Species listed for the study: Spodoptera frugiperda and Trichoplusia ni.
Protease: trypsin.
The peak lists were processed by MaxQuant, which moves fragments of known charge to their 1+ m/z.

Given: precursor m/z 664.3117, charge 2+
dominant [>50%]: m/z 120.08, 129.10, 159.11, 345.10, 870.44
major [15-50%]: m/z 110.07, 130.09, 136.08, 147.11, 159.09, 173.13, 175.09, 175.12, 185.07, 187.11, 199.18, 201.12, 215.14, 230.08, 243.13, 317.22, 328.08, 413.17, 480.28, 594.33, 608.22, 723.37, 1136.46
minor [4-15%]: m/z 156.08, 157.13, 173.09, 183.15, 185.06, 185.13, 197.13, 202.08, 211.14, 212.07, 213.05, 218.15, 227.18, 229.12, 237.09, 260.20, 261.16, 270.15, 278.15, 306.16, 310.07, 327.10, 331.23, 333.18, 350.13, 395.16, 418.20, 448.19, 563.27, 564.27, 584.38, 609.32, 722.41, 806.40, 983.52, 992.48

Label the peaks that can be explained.
y1 +K: 147.11
y2 +L: 260.20
y3 +G: 317.22
y4 +Y: 480.28
y5 +N: 594.33
y6 +E: 723.37
y7 +F: 870.44
y8 +L: 983.52
b2 +DN: 230.08
b3 +D: 345.10
y1-H2O: 129.10
y1-NH3: 130.09
b2-H2O: 212.07
b2-NH3: 213.05
b3-H2O: 327.10
b3-NH3: 328.08
a2: 202.08
internal DL-CO: 201.12
internal DL: 229.12
imm F: 120.08
imm Y: 136.08

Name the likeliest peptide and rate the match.
DNDLFENYGLK
How sure: near certain, 99%

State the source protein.
SFRICE_000341 (SFRICE_000341, A0A2H1WN89, Spodoptera frugiperda), residues 128 to 138 (other genes whose proteins hold it: 1).

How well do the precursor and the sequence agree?
We calculate m/z 664.3119, so the error is -0.3 ppm.

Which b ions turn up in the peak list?
b2 and b3.